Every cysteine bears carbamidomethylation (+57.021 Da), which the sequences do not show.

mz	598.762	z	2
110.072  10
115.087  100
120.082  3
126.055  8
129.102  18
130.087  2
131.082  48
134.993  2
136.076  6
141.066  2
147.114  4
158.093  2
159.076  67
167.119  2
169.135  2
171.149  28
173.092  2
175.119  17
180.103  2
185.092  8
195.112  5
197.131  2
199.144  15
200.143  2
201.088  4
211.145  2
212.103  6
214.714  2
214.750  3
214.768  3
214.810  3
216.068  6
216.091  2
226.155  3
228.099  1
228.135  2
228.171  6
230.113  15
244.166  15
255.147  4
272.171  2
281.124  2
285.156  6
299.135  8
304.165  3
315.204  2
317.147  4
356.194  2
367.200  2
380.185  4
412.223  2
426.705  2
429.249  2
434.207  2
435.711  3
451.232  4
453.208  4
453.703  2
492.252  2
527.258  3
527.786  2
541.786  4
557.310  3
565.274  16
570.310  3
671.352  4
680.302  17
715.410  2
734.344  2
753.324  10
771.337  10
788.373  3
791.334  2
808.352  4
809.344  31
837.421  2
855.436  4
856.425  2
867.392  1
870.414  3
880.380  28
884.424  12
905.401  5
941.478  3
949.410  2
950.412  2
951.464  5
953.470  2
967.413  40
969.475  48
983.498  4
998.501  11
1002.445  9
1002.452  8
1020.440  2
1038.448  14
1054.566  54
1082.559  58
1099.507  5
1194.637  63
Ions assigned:
175.12  y1+ +R
304.17  y2+ +E
451.23  y3+ +F
565.27  y4+ +N
680.30  y5+ +D
809.34  y6+ +E
880.38  y7+ +A
967.41  y8+ +S
1038.45  y9+ +A
159.08  b2+ +SA
230.11  b3+ +A
317.15  b4+ +S
158.09  y1-NH3+
434.21  y3-NH3+
791.33  y6-H2O+
949.41  y8-H2O+
1020.44  y9-H2O+
141.07  b2-H2O+
212.10  b3-H2O+
299.14  b4-H2O+
131.08  a2+
120.08  imm(F)
950.41  y8-H2O+ M+1
Ranking:
1. SAASAEDNFER, 99%
Chemical formula: C48H73N15O21; Theoretical neutral mass: 1195.5105 Da; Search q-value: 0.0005; Protein match: Coatomer subunit epsilon (LOC100834675, I1J1Q5); Residues whose order the peaks leave open: S1-A2

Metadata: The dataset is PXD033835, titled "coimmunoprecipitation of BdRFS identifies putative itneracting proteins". This one is from Brachypodium distachyon. Experimental condition: material: leaf; health: healthy; extract: co-immunoprecipitation eluate, in-gel trypsin digest. Proteins were cut into peptides with trypsin. What were the spectra measured on? Q Exactive HF. The peak lists were processed by MaxQuant, which moves fragments of known charge to their 1+ m/z.